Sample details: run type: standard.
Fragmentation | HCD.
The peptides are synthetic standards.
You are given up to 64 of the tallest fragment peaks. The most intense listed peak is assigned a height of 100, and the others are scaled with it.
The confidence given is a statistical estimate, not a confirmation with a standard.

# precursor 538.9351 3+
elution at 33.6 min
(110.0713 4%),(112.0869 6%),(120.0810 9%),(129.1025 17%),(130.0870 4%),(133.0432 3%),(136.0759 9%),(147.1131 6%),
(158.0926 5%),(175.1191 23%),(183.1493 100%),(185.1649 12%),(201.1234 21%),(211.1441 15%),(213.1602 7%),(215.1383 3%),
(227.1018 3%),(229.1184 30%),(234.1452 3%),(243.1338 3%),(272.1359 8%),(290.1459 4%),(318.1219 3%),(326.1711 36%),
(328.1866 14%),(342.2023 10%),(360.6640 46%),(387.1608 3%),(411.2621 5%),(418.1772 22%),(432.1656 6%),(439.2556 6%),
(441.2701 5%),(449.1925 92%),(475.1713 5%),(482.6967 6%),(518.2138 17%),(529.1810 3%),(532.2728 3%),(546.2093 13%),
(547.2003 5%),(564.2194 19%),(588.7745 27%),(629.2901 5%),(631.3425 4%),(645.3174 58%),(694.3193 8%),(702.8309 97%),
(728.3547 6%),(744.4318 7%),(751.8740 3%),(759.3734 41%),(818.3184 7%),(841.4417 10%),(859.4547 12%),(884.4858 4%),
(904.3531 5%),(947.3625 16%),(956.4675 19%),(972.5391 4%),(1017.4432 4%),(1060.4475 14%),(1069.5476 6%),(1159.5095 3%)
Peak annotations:
175.1191 y1 +R
449.1925 y4 +GGC(cam)
564.2194 y5 +D
360.6640 y6^2 +R
418.1772 y7^2 +D
482.6967 y8^2 +E
588.7745 y10^2 +VI
645.3174 y11^2 +L
702.8309 y12^2 +D
759.3734 y13^2 +I
211.1441 b2 +PI
326.1711 b3 +D
439.2556 b4 +L
158.0926 y1-17
318.1219 y2-17
432.1656 y4-17
546.2093 y5-18
818.3184 y7-17
947.3625 y8-17
1060.4475 y9-17
1159.5095 y10-17
694.3193 y12-17^2
183.1493 a2
411.2621 a4
185.1649 int(LV-28)
201.1234 int(ID-28)
213.1602 int(LV)
215.1383 int(IE-28)
229.1184 int(ID)
243.1338 int(IE)
272.1359 int(DR)
328.1866 int(DLV)
342.2023 int(IDL)
387.1608 int(DRD)
441.2701 int(IDLV)
112.0869 imm. R-17
133.0432 imm. C(cam)
Putative peptide: PIDLVIEDRDGGC(cam)R
Reliability: 99%
Molecular formula: C66H111N21O24S | Precursor mass error: +0.2 ppm | Backbone bonds with an ion: 10 of 13